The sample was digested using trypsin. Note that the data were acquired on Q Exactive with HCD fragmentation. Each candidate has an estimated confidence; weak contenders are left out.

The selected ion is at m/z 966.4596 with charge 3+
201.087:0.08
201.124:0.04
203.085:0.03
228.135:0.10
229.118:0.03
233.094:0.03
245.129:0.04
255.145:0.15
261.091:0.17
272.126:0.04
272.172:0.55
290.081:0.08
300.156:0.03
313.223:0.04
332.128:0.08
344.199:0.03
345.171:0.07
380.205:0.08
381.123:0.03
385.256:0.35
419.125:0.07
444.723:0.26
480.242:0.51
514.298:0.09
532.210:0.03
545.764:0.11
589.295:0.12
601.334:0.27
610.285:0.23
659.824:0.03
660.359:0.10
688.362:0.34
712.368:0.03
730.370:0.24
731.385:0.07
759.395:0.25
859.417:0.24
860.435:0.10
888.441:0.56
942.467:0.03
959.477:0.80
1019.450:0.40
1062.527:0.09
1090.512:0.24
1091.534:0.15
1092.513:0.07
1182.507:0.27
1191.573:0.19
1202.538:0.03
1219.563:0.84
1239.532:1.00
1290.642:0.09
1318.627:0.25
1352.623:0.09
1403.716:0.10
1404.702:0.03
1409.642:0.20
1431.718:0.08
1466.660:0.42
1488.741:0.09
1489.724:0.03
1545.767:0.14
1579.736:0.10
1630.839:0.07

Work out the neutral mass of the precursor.
2896.357 Da [(m/z − 1.00728) × 3].

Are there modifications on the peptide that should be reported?
Yes: carbamidomethylation on C19.

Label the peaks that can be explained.
int. AE 201.09, int. EV-CO 201.12, int. AM 203.09, int. LGG 228.14, int. EV 229.12, int. ME-CO 233.09, int. PF 245.13, y2-NH3 255.15, int. ME 261.09, int. AEA 272.13, y2 272.17, int. C(cam)E 290.08, int. VAE 300.16, int. EAM 332.13, int. PFV 344.20, b3 345.17, b7^2+ 380.21, int. GYC(cam) 381.12, y3 385.26, int. C(cam)EE 419.13, b8^2+ 444.72, b9^2+ 480.24, y4 514.30, b10^2+ 545.76, b5 589.30, y5 601.33, b11^2+ 610.29, b12^2+ 659.82, b6 688.36, y6-H2O 712.37, y6 730.37, b7 759.40, y7 859.42, b8 888.44, b9 959.48, y8 1019.45, a10 1062.53, b10 1090.51, y9 1182.51, a11 1191.57, b11-NH3 1202.54, b11 1219.56, y10 1239.53, a12 1290.64, b12 1318.63, y11 1352.62, a13 1403.72, y12 1409.64, b13 1431.72, y13 1466.66, b14 1488.74, b15 1545.77, y14 1579.74

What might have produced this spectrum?
RGMPFVAEAMEVLGGIGYC(cam)EESELPR, 0.99

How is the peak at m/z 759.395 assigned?
Assignment for m/z 759.395: b7, i.e. the first 7 residues (RGMPFVA), charge 1+.